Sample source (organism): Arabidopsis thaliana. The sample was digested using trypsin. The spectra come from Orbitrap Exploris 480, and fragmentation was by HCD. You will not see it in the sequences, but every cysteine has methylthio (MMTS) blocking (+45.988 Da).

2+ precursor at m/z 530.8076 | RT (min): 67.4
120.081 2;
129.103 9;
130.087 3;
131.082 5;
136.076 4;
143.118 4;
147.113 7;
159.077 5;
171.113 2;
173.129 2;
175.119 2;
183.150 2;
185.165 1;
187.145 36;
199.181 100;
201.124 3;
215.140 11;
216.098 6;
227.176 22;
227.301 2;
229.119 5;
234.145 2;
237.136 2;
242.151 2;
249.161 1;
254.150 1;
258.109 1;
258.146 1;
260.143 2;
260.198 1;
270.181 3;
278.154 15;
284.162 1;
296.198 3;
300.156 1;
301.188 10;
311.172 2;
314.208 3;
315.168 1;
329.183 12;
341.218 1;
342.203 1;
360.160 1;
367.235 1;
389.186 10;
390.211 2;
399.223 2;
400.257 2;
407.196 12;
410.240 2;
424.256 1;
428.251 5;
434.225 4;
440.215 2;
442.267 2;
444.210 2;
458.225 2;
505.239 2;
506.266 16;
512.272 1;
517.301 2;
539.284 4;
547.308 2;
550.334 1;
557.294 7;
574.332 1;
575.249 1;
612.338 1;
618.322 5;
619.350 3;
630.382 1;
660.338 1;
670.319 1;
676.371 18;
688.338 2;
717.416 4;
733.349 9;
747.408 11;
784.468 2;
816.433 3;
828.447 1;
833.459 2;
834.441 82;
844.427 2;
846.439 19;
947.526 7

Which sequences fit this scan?
LISAGIVQ[+0.9840]MK
Certainty: 99%

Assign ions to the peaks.
129.103,y1-H2O
130.087,y1-NH3
131.082,int SA-CO
143.118,int GI-CO
147.113,y1
159.077,int SA
171.113,int GI
173.129,int IS-CO
199.181,a2
201.124,int IS
216.098,int SAG
227.176,b2
229.119,int VQ[+0.9840]
242.151,int AGI
260.143,y2-H2O
270.181,int GIV
278.154,y2
296.198,b3-H2O
314.208,b3
329.183,int ISAG
341.218,int AGIV
342.203,int IVQ[+0.9840]
360.160,int VQ[+0.9840]M
367.235,b4-H2O
389.186,y3-H2O
399.223,int GIVQ[+0.9840]
407.196,y3
424.256,b5-H2O
442.267,b5
506.266,y4
619.350,y5
676.371,y6
747.408,y7
816.433,y8-H2O
834.441,y8
947.526,y9

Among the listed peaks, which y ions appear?
y1, y2, y3, y4, y5, y6, y7, y8 and y9.

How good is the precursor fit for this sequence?
The computed m/z is 530.8072; the error is therefore +0.8 ppm.

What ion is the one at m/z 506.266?
m/z 506.266 corresponds to y4, i.e. the last 4 residues (VQMK), charge 1+.